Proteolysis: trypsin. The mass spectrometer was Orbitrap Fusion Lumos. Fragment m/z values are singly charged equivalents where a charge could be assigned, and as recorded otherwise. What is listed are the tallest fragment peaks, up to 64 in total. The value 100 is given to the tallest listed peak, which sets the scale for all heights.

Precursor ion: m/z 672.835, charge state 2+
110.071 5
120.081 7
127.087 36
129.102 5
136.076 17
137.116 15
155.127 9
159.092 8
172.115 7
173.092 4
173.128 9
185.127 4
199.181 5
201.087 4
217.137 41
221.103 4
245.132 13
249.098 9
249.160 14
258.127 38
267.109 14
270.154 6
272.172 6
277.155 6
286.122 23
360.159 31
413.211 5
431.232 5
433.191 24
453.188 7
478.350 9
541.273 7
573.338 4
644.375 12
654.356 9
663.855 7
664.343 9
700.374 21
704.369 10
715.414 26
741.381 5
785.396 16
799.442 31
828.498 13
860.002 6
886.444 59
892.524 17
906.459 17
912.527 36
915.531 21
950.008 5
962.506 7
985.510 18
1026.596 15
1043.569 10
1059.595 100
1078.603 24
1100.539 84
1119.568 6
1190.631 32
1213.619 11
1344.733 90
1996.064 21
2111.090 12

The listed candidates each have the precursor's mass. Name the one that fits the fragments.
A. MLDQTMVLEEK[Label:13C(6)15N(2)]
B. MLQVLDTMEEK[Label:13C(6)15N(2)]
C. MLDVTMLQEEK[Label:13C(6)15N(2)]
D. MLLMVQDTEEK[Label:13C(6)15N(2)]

Which one? C, MLDVTMLQEEK[Label:13C(6)15N(2)]. b and y ions with a match: 7 for A, 6 for B, 11 for C and 5 for D.

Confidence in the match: almost certain
Fragment assignments:
* 155.127 = y1
* 413.211 = y3
* 541.273 = y4
* 654.356 = y5
* 785.396 = y6
* 886.444 = y7
* 985.510 = y8
* 1100.539 = y9
* 1213.619 = y10
* 245.132 = b2
* 360.159 = b3
* 137.116 = y1-H2O
* 217.137 = a2